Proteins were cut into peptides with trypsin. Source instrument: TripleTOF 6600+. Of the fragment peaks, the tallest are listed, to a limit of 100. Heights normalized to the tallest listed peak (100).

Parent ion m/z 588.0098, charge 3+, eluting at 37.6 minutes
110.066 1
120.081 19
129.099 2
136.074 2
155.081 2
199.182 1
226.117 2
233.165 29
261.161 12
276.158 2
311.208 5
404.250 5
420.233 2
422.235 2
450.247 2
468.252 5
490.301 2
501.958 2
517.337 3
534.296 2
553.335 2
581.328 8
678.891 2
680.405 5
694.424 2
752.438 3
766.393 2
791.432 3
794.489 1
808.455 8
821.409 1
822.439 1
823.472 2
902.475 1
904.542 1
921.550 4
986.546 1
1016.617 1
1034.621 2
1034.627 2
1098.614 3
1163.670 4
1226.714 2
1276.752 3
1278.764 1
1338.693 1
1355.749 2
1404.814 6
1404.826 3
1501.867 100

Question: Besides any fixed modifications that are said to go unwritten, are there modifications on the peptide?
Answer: No, there is none to report.

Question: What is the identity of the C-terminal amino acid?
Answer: Lysine [K].

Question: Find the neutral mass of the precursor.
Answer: Computed: 1761.008 Da. Method: (m/z − 1.00728) × 3.

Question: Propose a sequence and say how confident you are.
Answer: {"FLPGALELLQYLKEK": "99%"}

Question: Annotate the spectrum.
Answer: 276.16: y2, 404.25: y3, 517.34: y4, 680.41: y5, 808.46: y6, 921.55: y7, 1034.63: y8, 1163.67: y9, 1276.75: y10, 1404.81: y12, 1501.87: y13, 261.16: b2, 791.43: y6-NH3, 1016.62: y8-H2O, 823.47: b8-H2O, 233.17: a2, 155.08: int(PG), 226.12: int(PGA), 534.30: int(YLKE), 581.33: int(PGALEL), 120.08: F immonium, 136.07: Y immonium

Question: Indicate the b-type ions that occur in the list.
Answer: b2.

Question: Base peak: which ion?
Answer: The ion y13 accounts for m/z 1501.867: the last 13 residues (PGALELLQYLKEK), charge 1+.

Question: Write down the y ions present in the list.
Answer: y2, y3, y4, y5, y6, y7, y8, y9, y10, y12 and y13.